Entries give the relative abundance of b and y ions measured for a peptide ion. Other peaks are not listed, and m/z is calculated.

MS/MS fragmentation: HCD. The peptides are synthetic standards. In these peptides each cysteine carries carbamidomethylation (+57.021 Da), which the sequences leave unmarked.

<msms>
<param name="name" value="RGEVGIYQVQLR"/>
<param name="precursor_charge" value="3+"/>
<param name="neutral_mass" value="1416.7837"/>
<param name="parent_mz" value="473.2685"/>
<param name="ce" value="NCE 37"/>
<mz>175.119 288.203 343.172 416.262 442.241 499.262 515.330 612.346 643.389 775.410 806.452 903.468</mz>
<I>51 14 12 29 8 100 67 65 49 12 31 6</I>
<ann>"y1" "y2" "b3" "y3" "b4" "b5" "y4" "b6" "y5" "b7" "y6" "b8"</ann>
</msms>

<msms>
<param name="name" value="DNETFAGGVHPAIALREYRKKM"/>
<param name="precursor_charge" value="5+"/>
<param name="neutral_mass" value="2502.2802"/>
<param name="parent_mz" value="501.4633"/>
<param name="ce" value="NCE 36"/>
<mz>150.058 230.077 278.153 359.120 363.210 460.167 492.622 538.308 562.324 571.331 590.338 597.842 609.345 633.024 654.384 682.047 689.903 725.413 738.429 806.959 856.493 885.004 913.515 949.033</mz>
<I>11 29 2 6 5 2 25 30 2 2 11 5 71 72 8 9 11 2 100 19 2 2 4 3</I>
<ann>"y1" "b2" "y2" "b3" "y5^2" "b4" "y12^3" "y13^3" "y8^2" "y14^3" "y15^3" "y9^2" "y16^3" "y17^3" "y10^2" "y18^3" "y11^2" "y5" "y12^2" "y13^2" "y14^2" "y15^2" "y16^2" "y17^2"</ann>
</msms>

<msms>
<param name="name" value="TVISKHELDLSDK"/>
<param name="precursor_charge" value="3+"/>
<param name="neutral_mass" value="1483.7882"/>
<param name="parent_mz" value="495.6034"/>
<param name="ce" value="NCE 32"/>
<mz>147.113 201.123 262.140 349.172 462.256 478.738 542.785 577.283 586.301 642.843 690.367 692.378 795.436 819.409 956.468 1023.547 1084.563 1171.595</mz>
<I>17 36 8 8 18 26 15 17 43 100 14 10 2 18 32 4 3 3</I>
<ann>"y1" "b2" "y2" "y3" "y4" "y8^2" "y9^2" "y5" "y10^2" "y11^2" "y6" "y12^2" "b7" "y7" "y8" "b9" "y9" "y10"</ann>
</msms>

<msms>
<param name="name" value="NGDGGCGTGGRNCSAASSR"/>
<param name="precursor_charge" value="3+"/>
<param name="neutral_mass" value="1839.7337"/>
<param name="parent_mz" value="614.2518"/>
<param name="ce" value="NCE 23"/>
<mz>172.072 287.099 344.120 349.183 401.142 420.220 491.257 495.196 504.736 533.246 552.218 561.757 578.289 612.281 640.792 711.268 720.807 749.318 777.828 835.342 863.853</mz>
<I>26 19 5 2 3 9 7 2 3 10 2 33 7 17 65 2 32 27 100 54 15</I>
<ann>"b2" "b3" "b4" "y3" "b5" "y4" "y5" "b11^2" "y9^2" "y10^2" "b12^2" "y11^2" "y6" "y12^2" "y13^2" "b15^2" "y14^2" "y15^2" "y16^2" "y17^2" "y18^2"</ann>
</msms>

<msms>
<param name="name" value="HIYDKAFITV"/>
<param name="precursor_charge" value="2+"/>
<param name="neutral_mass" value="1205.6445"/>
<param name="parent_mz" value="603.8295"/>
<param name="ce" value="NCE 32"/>
<mz>110.071 118.086 219.134 251.150 364.690 414.214 438.224 494.766 529.241 545.290 657.336 678.419 728.373 875.441 956.509 988.525 1069.593</mz>
<I>78 6 62 100 6 11 39 15 21 12 18 5 26 35 32 20 6</I>
<ann>"immonium H" "y1" "y2" "b2" "b6^2" "b3" "b7^2" "b8^2" "b4" "b9^2" "b5" "y6" "b6" "b7" "y8" "b8" "y9"</ann>
</msms>